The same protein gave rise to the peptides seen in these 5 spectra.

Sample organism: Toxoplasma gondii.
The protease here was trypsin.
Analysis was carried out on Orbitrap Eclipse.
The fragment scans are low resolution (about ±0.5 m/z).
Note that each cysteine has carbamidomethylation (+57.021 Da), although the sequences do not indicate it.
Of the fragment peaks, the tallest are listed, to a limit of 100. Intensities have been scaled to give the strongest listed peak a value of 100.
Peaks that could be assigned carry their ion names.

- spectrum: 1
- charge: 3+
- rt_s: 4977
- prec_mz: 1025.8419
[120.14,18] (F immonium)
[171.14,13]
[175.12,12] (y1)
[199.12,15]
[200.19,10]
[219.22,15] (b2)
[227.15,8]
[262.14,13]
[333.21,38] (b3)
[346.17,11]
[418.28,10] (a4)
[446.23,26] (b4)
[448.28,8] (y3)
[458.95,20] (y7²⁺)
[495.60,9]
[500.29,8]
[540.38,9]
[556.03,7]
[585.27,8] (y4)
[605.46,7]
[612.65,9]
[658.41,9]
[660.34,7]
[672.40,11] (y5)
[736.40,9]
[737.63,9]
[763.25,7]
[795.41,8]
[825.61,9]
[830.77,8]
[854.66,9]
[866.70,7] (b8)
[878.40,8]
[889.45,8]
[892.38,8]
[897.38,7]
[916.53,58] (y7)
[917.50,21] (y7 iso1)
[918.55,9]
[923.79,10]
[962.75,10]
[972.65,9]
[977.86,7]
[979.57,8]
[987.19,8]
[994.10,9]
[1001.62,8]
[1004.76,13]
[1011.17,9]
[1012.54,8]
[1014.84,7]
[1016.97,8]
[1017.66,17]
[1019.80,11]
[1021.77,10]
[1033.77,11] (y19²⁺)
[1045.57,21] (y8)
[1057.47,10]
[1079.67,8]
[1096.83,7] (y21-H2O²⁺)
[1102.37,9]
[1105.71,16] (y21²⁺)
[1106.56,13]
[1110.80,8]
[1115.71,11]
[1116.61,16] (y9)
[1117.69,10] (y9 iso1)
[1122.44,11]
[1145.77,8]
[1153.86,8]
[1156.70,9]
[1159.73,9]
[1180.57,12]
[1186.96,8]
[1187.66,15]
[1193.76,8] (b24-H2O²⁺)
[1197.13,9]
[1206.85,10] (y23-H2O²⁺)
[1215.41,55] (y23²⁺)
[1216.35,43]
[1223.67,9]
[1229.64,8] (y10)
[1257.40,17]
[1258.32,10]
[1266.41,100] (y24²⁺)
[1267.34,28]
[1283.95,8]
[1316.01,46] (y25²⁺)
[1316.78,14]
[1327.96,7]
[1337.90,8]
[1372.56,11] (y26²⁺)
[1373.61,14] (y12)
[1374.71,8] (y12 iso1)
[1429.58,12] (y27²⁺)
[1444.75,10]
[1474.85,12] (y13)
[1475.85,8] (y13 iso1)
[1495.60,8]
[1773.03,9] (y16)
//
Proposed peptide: AFNLVTGYGSGHVGQITGSIAEPFSHSWR
Assignment confidence: near certain

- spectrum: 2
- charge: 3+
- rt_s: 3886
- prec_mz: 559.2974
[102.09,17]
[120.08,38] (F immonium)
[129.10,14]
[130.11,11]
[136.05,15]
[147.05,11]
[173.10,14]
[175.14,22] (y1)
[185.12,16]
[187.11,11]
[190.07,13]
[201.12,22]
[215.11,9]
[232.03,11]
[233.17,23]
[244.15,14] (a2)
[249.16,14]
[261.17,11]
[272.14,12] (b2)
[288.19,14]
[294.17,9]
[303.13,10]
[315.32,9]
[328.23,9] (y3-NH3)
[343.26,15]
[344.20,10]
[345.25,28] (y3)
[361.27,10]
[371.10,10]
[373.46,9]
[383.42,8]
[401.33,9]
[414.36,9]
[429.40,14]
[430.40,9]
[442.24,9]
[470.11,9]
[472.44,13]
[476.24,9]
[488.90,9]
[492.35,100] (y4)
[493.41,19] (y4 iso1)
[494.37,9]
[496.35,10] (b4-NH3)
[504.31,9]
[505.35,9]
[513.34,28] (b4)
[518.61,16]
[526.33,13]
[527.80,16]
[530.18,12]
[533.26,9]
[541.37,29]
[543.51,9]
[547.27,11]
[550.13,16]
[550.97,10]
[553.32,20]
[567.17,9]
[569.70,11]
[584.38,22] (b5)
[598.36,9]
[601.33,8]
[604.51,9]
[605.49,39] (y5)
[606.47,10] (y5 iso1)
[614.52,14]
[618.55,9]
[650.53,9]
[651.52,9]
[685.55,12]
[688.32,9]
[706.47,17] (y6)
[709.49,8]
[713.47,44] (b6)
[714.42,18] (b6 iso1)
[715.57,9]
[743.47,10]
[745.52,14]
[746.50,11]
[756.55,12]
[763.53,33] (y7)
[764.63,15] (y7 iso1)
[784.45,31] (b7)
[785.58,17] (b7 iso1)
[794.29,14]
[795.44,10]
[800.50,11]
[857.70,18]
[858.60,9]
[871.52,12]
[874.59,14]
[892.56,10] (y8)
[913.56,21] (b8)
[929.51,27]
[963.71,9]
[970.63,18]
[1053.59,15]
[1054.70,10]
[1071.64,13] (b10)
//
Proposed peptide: DRLQAEAEGTIFLGR
Assignment confidence: near certain

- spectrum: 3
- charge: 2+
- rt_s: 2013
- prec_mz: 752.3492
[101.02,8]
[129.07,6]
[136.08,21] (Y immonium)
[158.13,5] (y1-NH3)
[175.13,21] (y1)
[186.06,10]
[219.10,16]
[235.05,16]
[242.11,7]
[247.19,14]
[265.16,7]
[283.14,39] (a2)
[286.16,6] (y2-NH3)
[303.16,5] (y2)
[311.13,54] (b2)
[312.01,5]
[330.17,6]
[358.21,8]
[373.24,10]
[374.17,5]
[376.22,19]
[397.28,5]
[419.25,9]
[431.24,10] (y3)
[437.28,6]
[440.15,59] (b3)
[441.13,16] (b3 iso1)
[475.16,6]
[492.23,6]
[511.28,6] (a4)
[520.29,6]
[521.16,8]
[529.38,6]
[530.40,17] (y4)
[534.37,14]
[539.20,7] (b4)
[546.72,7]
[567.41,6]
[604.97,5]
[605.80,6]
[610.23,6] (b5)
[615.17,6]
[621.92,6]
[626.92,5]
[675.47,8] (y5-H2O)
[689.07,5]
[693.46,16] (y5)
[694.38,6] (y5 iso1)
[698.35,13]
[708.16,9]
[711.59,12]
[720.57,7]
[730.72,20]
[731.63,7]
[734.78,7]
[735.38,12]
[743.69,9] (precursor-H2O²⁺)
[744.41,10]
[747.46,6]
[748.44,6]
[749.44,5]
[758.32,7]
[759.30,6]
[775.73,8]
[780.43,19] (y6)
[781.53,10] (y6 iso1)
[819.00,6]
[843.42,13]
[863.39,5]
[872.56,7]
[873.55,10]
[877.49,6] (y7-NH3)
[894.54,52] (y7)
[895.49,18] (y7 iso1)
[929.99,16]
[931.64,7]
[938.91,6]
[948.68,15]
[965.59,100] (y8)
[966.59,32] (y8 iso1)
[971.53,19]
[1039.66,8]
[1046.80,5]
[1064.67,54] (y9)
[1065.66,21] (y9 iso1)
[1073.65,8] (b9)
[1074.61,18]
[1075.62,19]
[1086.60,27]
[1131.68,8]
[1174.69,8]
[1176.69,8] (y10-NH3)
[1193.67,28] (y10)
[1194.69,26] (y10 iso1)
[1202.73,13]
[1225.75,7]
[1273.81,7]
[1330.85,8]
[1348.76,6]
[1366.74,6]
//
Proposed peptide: M[Oxidation]YEVANSYVQQR
Assignment confidence: near certain

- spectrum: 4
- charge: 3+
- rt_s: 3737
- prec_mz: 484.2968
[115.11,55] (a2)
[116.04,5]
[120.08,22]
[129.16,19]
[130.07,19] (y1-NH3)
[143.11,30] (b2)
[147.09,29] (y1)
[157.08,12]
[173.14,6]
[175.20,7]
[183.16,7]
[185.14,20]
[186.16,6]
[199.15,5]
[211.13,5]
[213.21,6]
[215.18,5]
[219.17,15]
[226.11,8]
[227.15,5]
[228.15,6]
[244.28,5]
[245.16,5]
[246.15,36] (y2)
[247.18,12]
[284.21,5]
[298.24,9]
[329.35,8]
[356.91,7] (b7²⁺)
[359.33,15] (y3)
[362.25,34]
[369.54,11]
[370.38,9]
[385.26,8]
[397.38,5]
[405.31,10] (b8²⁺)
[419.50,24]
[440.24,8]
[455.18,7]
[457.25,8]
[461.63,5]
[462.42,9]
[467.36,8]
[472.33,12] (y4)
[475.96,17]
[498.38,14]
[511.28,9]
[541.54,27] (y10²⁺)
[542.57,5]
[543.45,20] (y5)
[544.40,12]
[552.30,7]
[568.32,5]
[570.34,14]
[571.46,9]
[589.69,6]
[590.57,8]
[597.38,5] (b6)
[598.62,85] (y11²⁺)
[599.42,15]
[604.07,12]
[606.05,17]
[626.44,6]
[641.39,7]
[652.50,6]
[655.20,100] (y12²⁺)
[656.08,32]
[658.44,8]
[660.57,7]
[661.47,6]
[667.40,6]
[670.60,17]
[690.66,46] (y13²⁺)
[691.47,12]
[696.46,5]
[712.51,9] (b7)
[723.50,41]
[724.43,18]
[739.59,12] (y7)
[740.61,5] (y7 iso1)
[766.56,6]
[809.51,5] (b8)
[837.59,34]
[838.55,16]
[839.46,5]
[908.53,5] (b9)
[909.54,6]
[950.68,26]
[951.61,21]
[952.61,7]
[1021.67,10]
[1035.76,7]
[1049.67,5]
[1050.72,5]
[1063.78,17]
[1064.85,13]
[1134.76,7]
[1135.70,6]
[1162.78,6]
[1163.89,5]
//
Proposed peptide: AALNARDPVALLVK
Assignment confidence: near certain

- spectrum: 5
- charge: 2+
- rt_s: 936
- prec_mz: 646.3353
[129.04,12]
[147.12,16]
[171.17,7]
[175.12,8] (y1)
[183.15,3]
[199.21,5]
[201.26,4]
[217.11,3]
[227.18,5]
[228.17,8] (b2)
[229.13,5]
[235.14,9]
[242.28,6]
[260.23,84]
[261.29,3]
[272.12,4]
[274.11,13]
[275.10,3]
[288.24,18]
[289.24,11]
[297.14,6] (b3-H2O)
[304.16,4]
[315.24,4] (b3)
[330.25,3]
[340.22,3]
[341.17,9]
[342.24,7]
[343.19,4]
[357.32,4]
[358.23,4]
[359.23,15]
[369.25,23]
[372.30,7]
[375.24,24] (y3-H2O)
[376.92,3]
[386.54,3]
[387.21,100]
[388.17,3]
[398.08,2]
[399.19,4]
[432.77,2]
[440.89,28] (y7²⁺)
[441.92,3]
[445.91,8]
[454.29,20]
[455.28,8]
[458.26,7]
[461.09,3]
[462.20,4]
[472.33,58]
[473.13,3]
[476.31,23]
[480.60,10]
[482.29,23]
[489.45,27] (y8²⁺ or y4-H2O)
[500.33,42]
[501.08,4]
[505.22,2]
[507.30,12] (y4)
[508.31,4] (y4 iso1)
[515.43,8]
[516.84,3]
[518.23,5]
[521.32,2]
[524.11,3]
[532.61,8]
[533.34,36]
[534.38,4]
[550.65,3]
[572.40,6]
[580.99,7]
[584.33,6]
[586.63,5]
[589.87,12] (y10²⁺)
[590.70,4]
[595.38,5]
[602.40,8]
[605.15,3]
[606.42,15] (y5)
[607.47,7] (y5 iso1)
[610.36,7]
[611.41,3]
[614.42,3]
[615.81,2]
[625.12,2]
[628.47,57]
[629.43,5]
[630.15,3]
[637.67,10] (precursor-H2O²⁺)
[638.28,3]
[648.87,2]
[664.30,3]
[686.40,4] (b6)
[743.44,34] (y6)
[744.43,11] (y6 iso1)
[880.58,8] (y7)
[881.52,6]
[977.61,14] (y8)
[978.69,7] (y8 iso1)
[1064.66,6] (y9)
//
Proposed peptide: LNSPHHVNAFR
Assignment confidence: near certain

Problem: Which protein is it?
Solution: Rhoptry neck protein 2 (RON2, B6KV60).

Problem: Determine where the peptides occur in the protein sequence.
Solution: MYEVANSYVQQR (222-233), AFNLVTGYGSGHVGQITGSIAEPFSHSWR (571-599), AALNARDPVALLVK (969-982), DRLQAEAEGTIFLGR (986-1000), LNSPHHVNAFR (1186-1196).

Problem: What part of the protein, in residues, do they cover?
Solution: 81 of 1479 residues, which is 5%.